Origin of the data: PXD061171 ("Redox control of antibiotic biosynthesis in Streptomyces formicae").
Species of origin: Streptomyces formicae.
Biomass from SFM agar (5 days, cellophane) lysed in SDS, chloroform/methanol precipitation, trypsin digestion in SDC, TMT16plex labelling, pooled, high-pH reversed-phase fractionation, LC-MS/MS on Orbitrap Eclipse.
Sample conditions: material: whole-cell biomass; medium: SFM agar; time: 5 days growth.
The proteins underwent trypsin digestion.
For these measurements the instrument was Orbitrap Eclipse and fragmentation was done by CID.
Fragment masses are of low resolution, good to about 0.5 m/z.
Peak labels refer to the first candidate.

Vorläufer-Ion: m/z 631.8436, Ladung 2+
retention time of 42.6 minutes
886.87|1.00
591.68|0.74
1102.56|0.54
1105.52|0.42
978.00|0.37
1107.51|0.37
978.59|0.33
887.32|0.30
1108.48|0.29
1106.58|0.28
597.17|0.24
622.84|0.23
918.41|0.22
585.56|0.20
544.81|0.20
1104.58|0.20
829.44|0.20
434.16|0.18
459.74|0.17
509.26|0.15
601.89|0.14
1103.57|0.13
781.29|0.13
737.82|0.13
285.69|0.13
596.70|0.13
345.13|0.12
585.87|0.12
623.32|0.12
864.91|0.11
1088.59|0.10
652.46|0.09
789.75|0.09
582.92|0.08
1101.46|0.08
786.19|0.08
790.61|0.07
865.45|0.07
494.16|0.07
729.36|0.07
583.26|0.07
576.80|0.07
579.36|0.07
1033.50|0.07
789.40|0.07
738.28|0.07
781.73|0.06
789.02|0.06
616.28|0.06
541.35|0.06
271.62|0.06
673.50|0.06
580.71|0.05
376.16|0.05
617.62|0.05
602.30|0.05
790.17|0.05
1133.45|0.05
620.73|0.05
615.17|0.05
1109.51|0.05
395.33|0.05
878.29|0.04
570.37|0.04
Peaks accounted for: y_3+ at 345.13, b_1+ at 434.16, b_5++ at 459.74, b_6++ at 509.26, b_7++ at 544.81, precursor-H2O++ at 622.84, b_3+ at 652.46, b_4+ at 789.40, y_7+ at 829.44, b_5+ at 918.41, b_7+ at 1088.59
Leading candidate: (tmtpro)-EFAHEVAR, 90%
Modifications: a TMTpro tag on the N-terminus; Bond coverage: 6 of 7; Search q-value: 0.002; From protein: PPM-type phosphatase domain-containing protein (KY5_6288, A0A291QIH3); Taxon: Streptomyces formicae; Residues the ladder does not order: F2-A3